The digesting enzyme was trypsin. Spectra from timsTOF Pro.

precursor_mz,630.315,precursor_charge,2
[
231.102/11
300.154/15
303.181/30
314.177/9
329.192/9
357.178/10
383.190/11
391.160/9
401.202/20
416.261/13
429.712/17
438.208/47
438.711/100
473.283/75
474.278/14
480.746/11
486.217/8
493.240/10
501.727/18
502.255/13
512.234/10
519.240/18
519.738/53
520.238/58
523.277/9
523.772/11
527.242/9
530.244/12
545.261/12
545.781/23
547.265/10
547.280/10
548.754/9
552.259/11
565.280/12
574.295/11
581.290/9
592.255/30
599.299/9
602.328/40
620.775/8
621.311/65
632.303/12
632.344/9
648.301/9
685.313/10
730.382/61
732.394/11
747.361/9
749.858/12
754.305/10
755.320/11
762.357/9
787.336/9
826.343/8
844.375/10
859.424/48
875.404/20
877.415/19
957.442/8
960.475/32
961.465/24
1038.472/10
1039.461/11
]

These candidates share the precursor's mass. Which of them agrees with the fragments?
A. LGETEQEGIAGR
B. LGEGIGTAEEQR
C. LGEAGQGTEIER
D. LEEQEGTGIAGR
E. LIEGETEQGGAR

Answer A: LGETEQEGIAGR. Per candidate, the matched b and y ions number 15 for A, 8 for B, 4 for C, 6 for D and 2 for E.

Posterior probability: 0.99
Marked peaks:
y3	303.181
y4	416.261
y5	473.283
y6	602.328
y7	730.382
y8	859.424
y9	960.475
y9^2	480.746
y10^2	545.261
b3	300.154
b4	401.202
b5	530.244
b7	787.336
b8	844.375
b9	957.442
y7-NH3^2	357.178
b4-H2O	383.190
b5-H2O	512.234
precursor-H2O^2	621.311